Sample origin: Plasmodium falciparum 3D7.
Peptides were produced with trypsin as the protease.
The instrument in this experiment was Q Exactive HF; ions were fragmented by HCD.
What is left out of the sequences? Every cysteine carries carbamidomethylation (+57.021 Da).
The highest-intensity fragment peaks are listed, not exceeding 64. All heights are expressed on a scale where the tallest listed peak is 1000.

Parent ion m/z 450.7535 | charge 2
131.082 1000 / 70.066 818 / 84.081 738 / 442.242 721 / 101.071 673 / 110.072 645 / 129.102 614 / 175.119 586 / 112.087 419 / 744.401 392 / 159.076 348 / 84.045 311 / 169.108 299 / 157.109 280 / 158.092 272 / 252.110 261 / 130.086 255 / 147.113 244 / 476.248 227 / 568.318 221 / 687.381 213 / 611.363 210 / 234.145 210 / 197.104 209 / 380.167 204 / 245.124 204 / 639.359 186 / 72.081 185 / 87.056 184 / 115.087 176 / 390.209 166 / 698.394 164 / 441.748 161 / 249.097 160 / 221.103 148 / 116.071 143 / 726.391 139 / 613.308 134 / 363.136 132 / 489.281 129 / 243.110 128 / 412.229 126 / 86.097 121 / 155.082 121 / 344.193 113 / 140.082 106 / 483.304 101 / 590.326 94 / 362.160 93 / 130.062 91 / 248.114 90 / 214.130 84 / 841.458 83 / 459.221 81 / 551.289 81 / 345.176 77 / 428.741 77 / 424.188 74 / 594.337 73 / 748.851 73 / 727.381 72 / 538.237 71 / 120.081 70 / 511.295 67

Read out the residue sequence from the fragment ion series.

Precursor at m/z 450.7535 and 2+, hence neutral mass 899.492 Da.

y series, C-terminal end first, starting from the mass of water plus a proton (19.018):
y1 175.119: +156.101 = R
y(n) 390.209: +215.090 = tentatively N + T, or Q + S, order unknown
y(n) 489.281: +99.072 = V
y(n) 590.326: +101.045 = T
y(n) 687.381: +97.055 = P
y(n) 744.401: +57.020 = G
Difference between MH+ and the last y ion: 156.10 = R

b ladder from the N-terminus, baseline proton = 1.007:
b2 214.130: +213.123 = tentatively G + R, or N + V, order unknown
b4 412.229: +198.099 = tentatively P + T, order unknown
b5 511.295: +99.066 = V
b6 568.318: +57.023 = G
b7 639.359: +71.041 = A
b8 726.391: +87.032 = S
What is left from the last b ion to MH+ less water: 156.10 = R

The peptide comes out as RGPTVGASR, calculated mass 899.494 Da.

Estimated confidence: 99%
Assignments: 175.119 = y1, 390.209 = y4, 489.281 = y5, 590.326 = y6, 687.381 = y7, 344.193 = y7 2+, 744.401 = y8, 214.130 = b2, 412.229 = b4, 511.295 = b5, 568.318 = b6, 639.359 = b7, 726.391 = b8, 157.109 = y1-H2O, 158.092 = y1-NH3, 245.124 = y2-NH3, 727.381 = y8-NH3, 197.104 = b2-NH3, 551.289 = b6-NH3, 483.304 = a5, 611.363 = a7, 698.394 = a8, 441.748 = parent-H2O 2+, 442.242 = parent-NH3 2+, 70.066 = P immonium, 72.081 = V immonium, 112.087 = R-NH3 immonium